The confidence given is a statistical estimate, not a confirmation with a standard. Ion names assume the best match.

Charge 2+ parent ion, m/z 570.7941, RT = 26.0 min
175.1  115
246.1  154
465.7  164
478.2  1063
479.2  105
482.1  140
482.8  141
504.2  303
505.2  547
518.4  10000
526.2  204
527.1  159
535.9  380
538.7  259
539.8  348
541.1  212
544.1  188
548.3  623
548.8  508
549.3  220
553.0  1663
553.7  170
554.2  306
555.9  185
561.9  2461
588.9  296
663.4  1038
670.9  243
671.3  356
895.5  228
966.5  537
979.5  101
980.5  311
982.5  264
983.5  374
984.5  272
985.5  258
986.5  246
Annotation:
prec-18^2+	561.9
y_4	478.2
b_4	663.4
b_3	548.3
b_7	966.5
y_1	175.1
y_4 M+1	479.2
Assignment: [TMTpro]-TAADSTDR
Conf.: good
Lower-ranked matches: none
Modifications: a TMTpro tag on the N-terminus; Chemical formula: C39[13C]7H78N12[15N]2O19; Intensity explained: 24%; Bonds covered: 3 of 7; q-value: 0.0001; Protein: Uncharacterized protein (KY5_1144c, A0A291Q3H6); Taxon: Streptomyces formicae; Residues the ladder does not order: T1-A3, S5-D7

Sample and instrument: Organism(s): Streptomyces formicae. Experimental condition: material: whole-cell biomass; medium: SFM agar; time: 5 days growth. Proteins were cut into peptides with trypsin. For these measurements the instrument was Orbitrap Eclipse and fragmentation was done by CID. Fragment tolerance: 0.5 m/z.